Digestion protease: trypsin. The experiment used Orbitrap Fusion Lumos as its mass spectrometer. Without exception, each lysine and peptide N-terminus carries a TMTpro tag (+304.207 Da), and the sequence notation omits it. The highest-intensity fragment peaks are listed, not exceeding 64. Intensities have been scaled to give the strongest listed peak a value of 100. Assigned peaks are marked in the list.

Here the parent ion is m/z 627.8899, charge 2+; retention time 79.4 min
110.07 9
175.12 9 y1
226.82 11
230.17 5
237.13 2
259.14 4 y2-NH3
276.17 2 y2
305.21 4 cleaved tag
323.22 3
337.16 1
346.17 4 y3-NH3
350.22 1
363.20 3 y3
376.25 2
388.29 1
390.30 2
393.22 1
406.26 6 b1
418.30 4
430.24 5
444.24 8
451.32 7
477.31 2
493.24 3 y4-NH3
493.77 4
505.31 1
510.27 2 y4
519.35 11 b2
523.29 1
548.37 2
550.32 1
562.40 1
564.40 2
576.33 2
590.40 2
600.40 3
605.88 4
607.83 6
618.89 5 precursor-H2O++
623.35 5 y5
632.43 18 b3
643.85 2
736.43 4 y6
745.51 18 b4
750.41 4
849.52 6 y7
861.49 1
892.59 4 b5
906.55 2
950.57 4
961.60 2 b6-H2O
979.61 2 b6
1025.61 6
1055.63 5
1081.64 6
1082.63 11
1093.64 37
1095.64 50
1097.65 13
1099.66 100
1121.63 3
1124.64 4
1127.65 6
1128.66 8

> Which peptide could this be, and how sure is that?
TLILFSTR
Estimated confidence: 99%
Also possible: none

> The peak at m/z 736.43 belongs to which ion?
Ion y6 is the peak at m/z 736.43: the last 6 residues (ILFSTR), charge 1+.

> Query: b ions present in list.
b1, b2, b3, b4, b5 and b6.

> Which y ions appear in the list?
y1, y2, y3, y4, y5, y6 and y7.

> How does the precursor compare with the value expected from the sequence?
That is an error of -1.2 ppm, since the calculated m/z is 627.8907.